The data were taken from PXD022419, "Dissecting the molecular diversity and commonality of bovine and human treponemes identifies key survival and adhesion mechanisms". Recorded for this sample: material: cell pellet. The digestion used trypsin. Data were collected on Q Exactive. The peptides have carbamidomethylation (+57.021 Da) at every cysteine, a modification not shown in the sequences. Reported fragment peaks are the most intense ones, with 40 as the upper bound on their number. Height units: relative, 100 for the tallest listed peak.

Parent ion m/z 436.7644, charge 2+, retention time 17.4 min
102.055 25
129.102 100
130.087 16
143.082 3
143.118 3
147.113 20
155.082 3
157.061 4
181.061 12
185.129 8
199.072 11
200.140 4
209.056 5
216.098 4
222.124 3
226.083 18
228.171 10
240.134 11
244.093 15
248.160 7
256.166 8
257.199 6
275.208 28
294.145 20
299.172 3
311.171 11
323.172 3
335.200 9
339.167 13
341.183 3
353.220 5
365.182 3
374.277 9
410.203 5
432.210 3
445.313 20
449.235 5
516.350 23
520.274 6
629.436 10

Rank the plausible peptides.
1) ENLAAVKK (99%)

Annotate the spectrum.
102.06 = a(1) | 129.10 = y(1)-H2O | 130.09 = y(1)-NH3 | 143.08 = AA internal | 147.11 = y(1) | 185.13 = LA internal | 216.10 = a(2) | 226.08 = b(2)-H2O | 228.17 = VK internal | 244.09 = b(2) | 256.17 = LAA internal | 257.20 = y(2)-H2O | 275.21 = y(2) | 299.17 = NLA internal | 339.17 = b(3)-H2O | 374.28 = y(3) | 410.20 = b(4)-H2O | 445.31 = y(4) | 516.35 = y(5) | 629.44 = y(6)

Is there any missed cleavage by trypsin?
Yes; the enzyme missed 1, after K7.